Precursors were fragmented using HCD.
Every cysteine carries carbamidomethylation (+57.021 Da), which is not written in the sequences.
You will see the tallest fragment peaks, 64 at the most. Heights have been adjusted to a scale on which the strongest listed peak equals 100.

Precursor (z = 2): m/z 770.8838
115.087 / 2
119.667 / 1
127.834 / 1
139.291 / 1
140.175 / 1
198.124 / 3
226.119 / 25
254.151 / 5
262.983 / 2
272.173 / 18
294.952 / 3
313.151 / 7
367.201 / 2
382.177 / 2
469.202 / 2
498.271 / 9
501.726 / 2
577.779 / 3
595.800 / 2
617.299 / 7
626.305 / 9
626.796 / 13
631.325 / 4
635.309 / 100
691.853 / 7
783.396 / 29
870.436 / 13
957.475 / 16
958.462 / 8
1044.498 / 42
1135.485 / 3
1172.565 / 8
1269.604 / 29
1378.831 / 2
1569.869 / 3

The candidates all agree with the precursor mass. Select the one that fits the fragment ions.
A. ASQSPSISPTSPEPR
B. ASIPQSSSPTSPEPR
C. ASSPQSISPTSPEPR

Final answer: B, ASIPQSSSPTSPEPR.

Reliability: secure
Interpreted peaks: 272.173 y2, 498.271 y4, 783.396 y7, 870.436 y8, 957.475 y9, 1044.498 y10, 1172.565 y11, 635.309 y12^2, 691.853 y13^2, 1269.604 b13, 577.779 y11-18^2, 626.305 y12-18^2, 626.796 y12-17^2, 254.151 b3-18, 198.124 internal PQ-28, 226.119 internal PQ, 313.151 internal PQS